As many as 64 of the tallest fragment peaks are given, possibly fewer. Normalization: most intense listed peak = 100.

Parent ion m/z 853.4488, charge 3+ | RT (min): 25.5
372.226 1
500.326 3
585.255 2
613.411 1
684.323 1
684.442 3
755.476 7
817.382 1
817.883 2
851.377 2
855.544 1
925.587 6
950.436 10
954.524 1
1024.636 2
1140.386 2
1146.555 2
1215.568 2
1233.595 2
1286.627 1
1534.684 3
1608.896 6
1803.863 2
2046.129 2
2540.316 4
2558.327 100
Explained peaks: 372.226 = y3, 500.326 = y4, 585.255 = internal PVSADD, 613.411 = y5, 684.442 = y6, 755.476 = y7, 817.382 = b16^2+, 851.377 = b8, 925.587 = y9, 950.436 = b9, 954.524 = y19^2+, 1024.636 = y10, 1146.555 = b11, 1215.568 = b12-H2O, 1233.595 = b12, 1286.627 = b13-H2O, 1534.684 = b15, 1608.896 = y16, 1803.863 = b18, 2558.327 = precursor
Leading candidate: DAQAQHAEVPVSADDVAVAAIKPQK, confident
Mass error: +4.3 ppm
Matched intensity: 93%
Bond coverage: 12 of 24
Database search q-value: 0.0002
Organism: Phytophthora nicotianae
Precursor neutral mass: 2557.325 Da
Peptide ends: one end was not made by the enzyme
Order not shown by the fragments: D1-H6, A7-E8, P10-V11, A13-D15, A17-V18, P23-K25

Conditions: The sample derives from Phytophthora nicotianae. Sample conditions: material: zoospore flagella membrane fraction; time: zoospore stage; medium: V8 liquid medium, then 2% water agar for 7 days, zoospores released in water; extract: membrane-enriched (Mem-PER), SDS-PAGE gel band in-gel tryptic digest. Digested with trypsin. The experiment used timsTOF Pro as its mass spectrometer.